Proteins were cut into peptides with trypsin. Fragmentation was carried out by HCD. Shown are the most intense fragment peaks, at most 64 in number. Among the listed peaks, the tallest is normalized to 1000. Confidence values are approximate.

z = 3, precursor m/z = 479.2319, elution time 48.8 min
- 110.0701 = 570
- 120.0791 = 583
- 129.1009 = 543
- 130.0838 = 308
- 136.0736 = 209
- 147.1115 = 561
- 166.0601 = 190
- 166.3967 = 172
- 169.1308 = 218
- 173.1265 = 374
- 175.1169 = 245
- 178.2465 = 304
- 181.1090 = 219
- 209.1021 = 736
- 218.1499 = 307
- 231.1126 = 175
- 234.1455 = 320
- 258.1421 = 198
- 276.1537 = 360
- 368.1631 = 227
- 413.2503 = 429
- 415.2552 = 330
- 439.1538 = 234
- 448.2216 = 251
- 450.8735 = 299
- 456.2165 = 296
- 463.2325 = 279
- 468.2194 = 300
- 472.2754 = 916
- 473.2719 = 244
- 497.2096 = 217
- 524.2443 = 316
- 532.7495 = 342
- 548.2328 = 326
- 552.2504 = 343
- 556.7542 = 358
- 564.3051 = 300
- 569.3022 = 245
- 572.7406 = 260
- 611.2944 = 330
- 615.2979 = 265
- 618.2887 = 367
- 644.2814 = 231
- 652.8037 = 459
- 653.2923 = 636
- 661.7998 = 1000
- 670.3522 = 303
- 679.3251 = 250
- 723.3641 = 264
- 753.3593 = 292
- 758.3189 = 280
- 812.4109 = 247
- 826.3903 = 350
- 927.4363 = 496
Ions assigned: {"110.0701": "imm. H", "120.0791": "imm. F", "129.1009": "y1-H2O", "130.0838": "y1-NH3", "147.1115": "y1", "173.1265": "a2", "234.1455": "y2", "258.1421": "b3", "524.2443": "y9-NH3++", "532.7495": "y9++", "564.3051": "y5", "618.2887": "y11++", "652.8037": "y12-H2O++", "653.2923": "y12-NH3++", "661.7998": "y12++", "679.3251": "y6", "826.3903": "y7", "927.4363": "y8"}
Leading candidate: LSGNHTFDTTQSK 0.99
Modified residues: none
Formula: C60H94N18O23
Precursor mass error: -0.0 ppm
Matched intensity: 42%
Bond coverage: 10 of 12
Neutral mass: 1434.674 Da
Order taken from the database: T9-Q11